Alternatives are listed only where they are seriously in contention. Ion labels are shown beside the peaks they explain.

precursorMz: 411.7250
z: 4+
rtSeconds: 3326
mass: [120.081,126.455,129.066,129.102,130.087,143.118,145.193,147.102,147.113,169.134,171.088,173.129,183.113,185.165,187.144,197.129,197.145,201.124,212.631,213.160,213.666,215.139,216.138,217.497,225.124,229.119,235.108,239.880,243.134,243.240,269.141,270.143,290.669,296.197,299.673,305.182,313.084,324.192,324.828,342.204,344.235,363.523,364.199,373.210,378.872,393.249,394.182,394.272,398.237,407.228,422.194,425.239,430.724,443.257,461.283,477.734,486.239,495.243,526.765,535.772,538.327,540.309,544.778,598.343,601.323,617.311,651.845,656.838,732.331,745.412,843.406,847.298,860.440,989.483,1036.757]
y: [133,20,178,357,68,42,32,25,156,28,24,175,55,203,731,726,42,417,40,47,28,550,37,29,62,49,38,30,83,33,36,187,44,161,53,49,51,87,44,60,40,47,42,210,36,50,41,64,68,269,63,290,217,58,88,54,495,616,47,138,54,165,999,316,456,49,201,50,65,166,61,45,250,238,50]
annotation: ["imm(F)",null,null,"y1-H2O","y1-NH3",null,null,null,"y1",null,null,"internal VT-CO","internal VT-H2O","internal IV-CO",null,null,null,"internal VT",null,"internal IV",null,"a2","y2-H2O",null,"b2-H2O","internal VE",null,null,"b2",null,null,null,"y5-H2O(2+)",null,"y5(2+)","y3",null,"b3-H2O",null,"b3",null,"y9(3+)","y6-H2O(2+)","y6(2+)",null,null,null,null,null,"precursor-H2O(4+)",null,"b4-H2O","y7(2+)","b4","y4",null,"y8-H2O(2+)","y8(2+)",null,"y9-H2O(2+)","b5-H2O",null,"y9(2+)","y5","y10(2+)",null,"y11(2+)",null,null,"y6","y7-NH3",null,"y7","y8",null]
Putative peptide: EIVTLVEDFHRASK
Confidence: near certain, 99%
Lower-ranked matches: none close
Modifications: none | Calculated mass: 1642.8679 Da | Matched intensity: 70% | Bonds covered: 11 of 13 | Organism: Homo sapiens | Neutral mass: 1642.871 Da | Residues whose order the peaks leave open: E1-I2, A12-S13

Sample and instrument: Sampled organism(s): Homo sapiens. Proteins were proteolysed with trypsin. Spectra were acquired by HCD fragmentation.